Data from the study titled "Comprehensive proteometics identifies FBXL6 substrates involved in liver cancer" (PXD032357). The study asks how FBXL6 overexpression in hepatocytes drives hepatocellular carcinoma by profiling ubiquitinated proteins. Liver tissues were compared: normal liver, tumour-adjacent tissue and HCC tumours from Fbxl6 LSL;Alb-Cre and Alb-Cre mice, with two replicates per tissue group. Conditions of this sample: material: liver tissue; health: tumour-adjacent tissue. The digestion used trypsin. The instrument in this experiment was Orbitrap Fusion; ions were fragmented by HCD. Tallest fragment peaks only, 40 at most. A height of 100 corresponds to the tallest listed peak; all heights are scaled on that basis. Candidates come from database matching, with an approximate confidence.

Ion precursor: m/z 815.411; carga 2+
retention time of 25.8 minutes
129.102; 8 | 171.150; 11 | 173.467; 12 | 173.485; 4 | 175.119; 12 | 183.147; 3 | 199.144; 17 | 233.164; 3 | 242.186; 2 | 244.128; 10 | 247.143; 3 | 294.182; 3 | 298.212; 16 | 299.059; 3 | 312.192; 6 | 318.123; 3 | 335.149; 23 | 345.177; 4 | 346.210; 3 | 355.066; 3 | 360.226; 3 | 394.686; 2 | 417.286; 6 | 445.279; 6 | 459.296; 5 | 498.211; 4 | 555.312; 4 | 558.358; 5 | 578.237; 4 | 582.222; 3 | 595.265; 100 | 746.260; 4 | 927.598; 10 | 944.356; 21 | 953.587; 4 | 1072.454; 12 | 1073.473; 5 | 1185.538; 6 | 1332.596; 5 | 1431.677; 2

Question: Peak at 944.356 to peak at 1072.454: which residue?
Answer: Observed 128.098, residue mass 128.095, matched to lysine (K).

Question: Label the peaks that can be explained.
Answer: 171.150: a2, 175.119: y1, 199.144: b2, 242.186: int. IK, 247.143: int. VF, 298.212: b3, 318.123: y2-17, 335.149: y2, 346.210: int. VVF, 360.226: int. VFI, 417.286: a4, 445.279: b4, 459.296: int. VVFI, 498.211: y3, 558.358: b5, 578.237: y4-17, 595.265: y4, 746.260: y5, 944.356: y7, 1072.454: y8, 1185.538: y9, 1332.596: y10, 1431.677: y11

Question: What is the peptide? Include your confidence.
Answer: VVVFIKPTC[+47.9847]PYC[+57.0215]R (confidence 0.90)